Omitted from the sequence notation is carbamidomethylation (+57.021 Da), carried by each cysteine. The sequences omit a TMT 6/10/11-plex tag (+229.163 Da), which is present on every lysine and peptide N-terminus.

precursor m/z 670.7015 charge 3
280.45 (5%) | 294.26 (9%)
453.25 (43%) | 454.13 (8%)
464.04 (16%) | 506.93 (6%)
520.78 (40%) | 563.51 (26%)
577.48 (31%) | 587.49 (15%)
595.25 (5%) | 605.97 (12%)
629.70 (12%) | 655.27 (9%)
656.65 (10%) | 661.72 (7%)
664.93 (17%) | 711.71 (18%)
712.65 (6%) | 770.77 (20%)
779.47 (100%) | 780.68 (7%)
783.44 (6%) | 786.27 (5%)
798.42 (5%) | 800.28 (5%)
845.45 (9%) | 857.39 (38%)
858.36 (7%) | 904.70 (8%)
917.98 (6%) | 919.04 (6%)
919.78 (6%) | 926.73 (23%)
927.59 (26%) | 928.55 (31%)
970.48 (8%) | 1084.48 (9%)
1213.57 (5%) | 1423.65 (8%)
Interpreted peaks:
y3 453.25
y6 800.28
y7 857.39
y8 970.48
y9 1084.48
y10 1213.57
y12 1423.65
b1 587.49
b1 2+ 294.26
b4 926.73
b4 2+ 464.04
b5 2+ 520.78
b6 2+ 577.48
b7 2+ 605.97
b10 2+ 779.47
b11 2+ 845.45
a2 656.65
y11-NH3 2+ or y11-H2O 2+ 655.27
b10-H2O 2+ or b10-NH3 2+ 770.77
precursor-H2O 3+ 664.93
y3 M+1 454.13
y7 M+1 858.36
Interpretation: KPLENLGMTDMFR
Probability: 0.99
Chemical formula: C83[13C]8H150N20[15N]2O24S2
Calculated mass: 2009.0844 Da
Precursor error: -0.9 ppm
Backbone bonds with an ion: 8 of 12
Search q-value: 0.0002
Taxon: Homo sapiens

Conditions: The sample comes from Homo sapiens. Sample conditions: fraction: 2. Enzyme: trypsin. The mass spectrometer used was Orbitrap Fusion Lumos, with CID as the fragmentation method. Fragments were measured at unit resolution, so match them within 0.5 m/z.